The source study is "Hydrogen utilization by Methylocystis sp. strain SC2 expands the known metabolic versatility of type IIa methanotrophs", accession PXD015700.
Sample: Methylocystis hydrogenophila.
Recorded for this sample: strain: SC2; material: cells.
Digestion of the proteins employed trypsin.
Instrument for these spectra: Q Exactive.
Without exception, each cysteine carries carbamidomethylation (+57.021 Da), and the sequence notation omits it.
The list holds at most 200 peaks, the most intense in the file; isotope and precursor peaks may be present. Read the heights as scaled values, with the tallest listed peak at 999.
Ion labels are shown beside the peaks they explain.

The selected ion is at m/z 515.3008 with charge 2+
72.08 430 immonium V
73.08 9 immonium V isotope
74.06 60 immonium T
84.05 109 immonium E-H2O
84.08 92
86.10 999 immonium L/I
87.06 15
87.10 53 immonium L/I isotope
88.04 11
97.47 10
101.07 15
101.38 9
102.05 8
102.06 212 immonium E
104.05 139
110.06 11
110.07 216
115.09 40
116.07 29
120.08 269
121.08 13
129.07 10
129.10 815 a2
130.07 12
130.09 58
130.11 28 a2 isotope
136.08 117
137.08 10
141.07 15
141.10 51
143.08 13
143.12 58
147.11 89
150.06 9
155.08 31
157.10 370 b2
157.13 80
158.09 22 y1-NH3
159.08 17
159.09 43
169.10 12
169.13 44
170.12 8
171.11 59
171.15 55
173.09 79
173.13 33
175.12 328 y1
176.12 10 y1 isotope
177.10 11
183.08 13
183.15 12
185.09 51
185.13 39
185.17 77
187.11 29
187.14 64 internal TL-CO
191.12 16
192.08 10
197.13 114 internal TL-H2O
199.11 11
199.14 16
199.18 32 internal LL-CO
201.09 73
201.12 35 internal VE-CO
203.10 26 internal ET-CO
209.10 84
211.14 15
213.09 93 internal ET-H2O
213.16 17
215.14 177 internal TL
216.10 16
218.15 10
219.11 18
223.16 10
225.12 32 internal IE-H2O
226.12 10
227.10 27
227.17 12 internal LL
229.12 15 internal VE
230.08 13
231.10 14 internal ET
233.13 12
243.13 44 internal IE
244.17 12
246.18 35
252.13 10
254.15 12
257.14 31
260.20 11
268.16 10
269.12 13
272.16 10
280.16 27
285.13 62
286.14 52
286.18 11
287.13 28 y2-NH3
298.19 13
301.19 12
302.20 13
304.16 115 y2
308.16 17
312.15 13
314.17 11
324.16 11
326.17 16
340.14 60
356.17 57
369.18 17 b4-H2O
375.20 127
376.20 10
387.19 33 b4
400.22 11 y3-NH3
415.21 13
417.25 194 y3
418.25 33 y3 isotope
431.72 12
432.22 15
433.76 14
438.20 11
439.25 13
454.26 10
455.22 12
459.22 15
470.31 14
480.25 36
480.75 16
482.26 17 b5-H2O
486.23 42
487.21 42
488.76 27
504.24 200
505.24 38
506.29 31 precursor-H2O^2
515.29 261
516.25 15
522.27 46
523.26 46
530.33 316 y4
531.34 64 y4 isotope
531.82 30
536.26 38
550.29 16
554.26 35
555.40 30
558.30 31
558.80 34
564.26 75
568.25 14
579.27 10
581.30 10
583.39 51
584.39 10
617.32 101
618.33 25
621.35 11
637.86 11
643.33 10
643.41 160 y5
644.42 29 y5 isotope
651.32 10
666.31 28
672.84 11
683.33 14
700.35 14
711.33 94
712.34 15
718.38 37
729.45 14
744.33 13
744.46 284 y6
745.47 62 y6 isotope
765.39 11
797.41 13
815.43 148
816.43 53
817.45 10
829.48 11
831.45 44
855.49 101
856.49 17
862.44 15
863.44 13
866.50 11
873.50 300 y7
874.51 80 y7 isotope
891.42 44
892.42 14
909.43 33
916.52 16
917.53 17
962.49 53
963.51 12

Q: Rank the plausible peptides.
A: GVETLLIER
How sure: 0.99

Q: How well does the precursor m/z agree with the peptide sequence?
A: Theory gives m/z 515.3006; the error is then +0.4 ppm.

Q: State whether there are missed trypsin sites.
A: Missed cleavages: none.

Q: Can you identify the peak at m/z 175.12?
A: Assignment for m/z 175.12: y1, i.e. the last residue (R), charge 1+.

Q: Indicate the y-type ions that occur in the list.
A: y1, y2, y3, y4, y5, y6 and y7.